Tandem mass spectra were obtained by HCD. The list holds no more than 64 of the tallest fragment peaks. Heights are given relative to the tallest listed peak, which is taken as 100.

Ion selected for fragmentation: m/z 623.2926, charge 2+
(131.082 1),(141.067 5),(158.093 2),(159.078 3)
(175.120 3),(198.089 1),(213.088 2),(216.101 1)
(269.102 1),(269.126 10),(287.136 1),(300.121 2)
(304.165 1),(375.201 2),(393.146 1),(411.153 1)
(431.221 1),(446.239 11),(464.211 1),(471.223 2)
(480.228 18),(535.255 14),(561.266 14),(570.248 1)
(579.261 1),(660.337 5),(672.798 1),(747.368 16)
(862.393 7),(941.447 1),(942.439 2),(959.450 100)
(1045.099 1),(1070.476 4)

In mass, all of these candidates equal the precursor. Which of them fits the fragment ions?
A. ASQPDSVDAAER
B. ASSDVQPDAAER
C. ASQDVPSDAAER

A, that is, ASQPDSVDAAER.

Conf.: confident, 99%
Peak assignments:
131.08: a2
141.07: b2-H2O
158.09: y1-NH3
159.08: b2
175.12: y1
198.09: internal SQ-H2O
213.09: internal PD
216.10: internal SQ
269.13: b3-H2O
287.14: b3
300.12: internal PDS
304.17: y2
375.20: y3
446.24: y4
471.22: y9-H2O++
480.23: y9++
535.26: y10-H2O++
561.27: y5
579.26: y11-NH3++
660.34: y6
747.37: y7
862.39: y8
959.45: y9
1070.48: y10-NH3